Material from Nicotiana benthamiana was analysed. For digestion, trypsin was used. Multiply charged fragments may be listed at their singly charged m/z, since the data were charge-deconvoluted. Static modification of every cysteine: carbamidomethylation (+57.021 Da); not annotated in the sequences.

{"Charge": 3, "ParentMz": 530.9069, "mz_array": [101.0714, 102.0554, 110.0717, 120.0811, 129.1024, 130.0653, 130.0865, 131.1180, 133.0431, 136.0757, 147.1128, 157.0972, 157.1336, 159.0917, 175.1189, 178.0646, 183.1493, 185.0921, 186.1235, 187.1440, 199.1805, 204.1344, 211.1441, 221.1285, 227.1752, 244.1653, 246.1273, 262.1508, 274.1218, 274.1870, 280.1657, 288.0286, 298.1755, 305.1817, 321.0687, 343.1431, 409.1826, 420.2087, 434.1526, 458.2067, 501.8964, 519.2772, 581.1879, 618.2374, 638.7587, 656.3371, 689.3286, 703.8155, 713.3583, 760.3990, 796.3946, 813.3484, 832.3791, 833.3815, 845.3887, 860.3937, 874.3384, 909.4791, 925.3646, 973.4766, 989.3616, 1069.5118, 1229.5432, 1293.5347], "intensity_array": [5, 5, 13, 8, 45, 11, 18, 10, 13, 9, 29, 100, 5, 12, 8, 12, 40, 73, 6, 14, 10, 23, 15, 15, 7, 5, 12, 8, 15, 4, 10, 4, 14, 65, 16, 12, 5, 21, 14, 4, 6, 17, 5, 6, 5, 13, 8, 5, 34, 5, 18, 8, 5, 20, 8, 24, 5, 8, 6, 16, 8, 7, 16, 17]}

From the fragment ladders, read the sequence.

For precursor m/z 530.9069 and charge 3+: neutral mass 1589.699 Da.

Take water plus a proton (19.018) as the start and read the y series from the C-terminus:
y1 147.1128: +128.0950 = K
y2 204.1344: +57.0216 = G
y3 305.1817: +101.0473 = T
y4 420.2087: +115.0270 = D
y5 519.2772: +99.0685 = V
y6 656.3371: +137.0599 = H
y7 713.3583: +57.0212 = G
y8 860.3937: +147.0354 = M(+15.99)
y9 973.4766: +113.0829 = L/I
y11 1293.5347: +320.0581 = tentatively C(+57.02) + C(+57.02)
What is left from the last y ion to MH+: 297.17 = a gap, left open

Stepping through the b ions from the N-terminus, beginning from a proton (1.007):
b2 185.0921: +184.0848 = tentatively P + S, order unknown
b3 298.1755: +113.0834 = L/I
b4 458.2067: +160.0312 = C(+57.02)
b5 618.2374: +160.0307 = C(+57.02)

These steps get as far as <184.0848>LCCLM[Oxidation]GHVDTGK, leaving the gaps open. L stands for leucine or isoleucine, which have the same mass.

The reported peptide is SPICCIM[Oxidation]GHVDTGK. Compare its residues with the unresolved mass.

- SP: calculated 184.085, observed 184.0848
Peptide mass: 1589.700 Da (calculated).

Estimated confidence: 0.99
Fragment matches: imm. H at 110.07, y1-H2O at 129.10, y1-NH3 at 130.09, imm. C(cam) at 133.04, y1 at 147.11, a2 at 157.10, internal PI-CO at 183.15, b2 at 185.09, y2-H2O at 186.12, y2 at 204.13, internal PI at 211.14, internal IC-CO at 246.13, internal IC at 274.12, b3-H2O at 280.17, b3 at 298.18, y3 at 305.18, internal CC at 321.07, internal GHVD at 409.18, y4 at 420.21, internal ICC at 434.15, b4 at 458.21, y13^3+ at 501.90, y5 at 519.28, internal CCIM[Oxidation] at 581.19, b5 at 618.24, y11-NH3^2+ at 638.76, y6 at 656.34, y12^2+ at 703.82, y7 at 713.36, y8-CH4SO at 796.39, y8 at 860.39, y9-CH4SO at 909.48, y9 at 973.48, y10-CH4SO at 1069.51, y11-CH4SO at 1229.54, y11 at 1293.53